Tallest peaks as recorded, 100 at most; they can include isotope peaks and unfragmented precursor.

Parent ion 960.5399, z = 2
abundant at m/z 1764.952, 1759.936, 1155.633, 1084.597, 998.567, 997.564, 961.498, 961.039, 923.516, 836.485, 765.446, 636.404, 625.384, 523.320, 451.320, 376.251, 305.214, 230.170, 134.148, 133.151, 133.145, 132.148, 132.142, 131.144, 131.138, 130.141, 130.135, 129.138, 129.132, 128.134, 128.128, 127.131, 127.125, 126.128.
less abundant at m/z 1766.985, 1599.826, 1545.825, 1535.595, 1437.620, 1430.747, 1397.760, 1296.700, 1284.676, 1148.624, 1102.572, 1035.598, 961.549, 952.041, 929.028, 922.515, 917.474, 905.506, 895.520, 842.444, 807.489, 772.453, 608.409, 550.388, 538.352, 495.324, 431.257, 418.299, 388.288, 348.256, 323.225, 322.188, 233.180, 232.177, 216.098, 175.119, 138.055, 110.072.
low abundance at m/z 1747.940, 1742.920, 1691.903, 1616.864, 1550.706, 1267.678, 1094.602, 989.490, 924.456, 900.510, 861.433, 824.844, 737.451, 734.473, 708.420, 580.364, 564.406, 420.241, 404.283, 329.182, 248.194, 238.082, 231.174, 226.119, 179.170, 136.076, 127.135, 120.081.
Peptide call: [+304.2071]-AFLEASPQFSSK[+304.2071], 0.99
PTMs: a TMTpro tag on the N-terminus and a TMTpro tag on K12 | Elemental formula: C76[13C]14H140N16[15N]4O25 | Monoisotopic mass: 1919.0650 Da | Precursor error: +0.2 ppm | Share of listed intensity explained: 75% | Backbone bonds with an ion: 11 of 11 | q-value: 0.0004 | Taxon: Python bivittatus | Observed mass: 1919.065 Da | Residues the ladder does not order: none
Marked peaks: 451.320 [y1] | 538.352 [y2] | 625.384 [y3] | 772.453 [y4] | 900.510 [y5] | 997.564 [y6] | 1084.597 [y7] | 1155.633 [y8] | 1284.676 [y9] | 1397.760 [y10] | 376.251 [b1] | 523.320 [b2] | 636.404 [b3] | 765.446 [b4] | 836.485 [b5] | 923.516 [b6] | 1148.624 [b8] | 905.506 [b6-H2O] | 348.256 [a1] | 495.324 [a2] | 608.409 [a3] | 737.451 [a4] | 895.520 [a6] | 226.119 [internal-PQ] | 120.081 [immonium F] | 305.214 [intact tag] | 126.128 [tag reporter] | 127.125 [tag reporter] | 127.131 [tag reporter] | 127.135 [tag reporter] | 128.128 [tag reporter] | 128.134 [tag reporter] | 129.132 [tag reporter] | 129.138 [tag reporter] | 130.135 [tag reporter] | 130.141 [tag reporter] | 131.138 [tag reporter] | 131.144 [tag reporter] | 132.142 [tag reporter] | 132.148 [tag reporter] | 133.145 [tag reporter] | 133.151 [tag reporter] | 134.148 [tag reporter]

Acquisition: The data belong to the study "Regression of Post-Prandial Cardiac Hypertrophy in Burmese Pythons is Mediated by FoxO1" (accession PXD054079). This one is from Python bivittatus. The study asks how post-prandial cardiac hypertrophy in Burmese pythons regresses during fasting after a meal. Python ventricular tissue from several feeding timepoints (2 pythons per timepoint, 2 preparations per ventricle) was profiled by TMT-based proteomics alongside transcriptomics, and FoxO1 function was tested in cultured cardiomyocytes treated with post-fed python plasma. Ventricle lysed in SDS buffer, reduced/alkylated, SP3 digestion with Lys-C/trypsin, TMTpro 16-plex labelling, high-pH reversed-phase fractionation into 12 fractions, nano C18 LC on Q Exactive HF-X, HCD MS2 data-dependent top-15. Sample conditions: material: heart ventricle tissue; mixed: pooled feeding timepoints (TMT multiplex). Protein digestion was performed with trypsin. The instrument used was Q Exactive HF-X. Note that fragments of known charge are reported as if singly charged.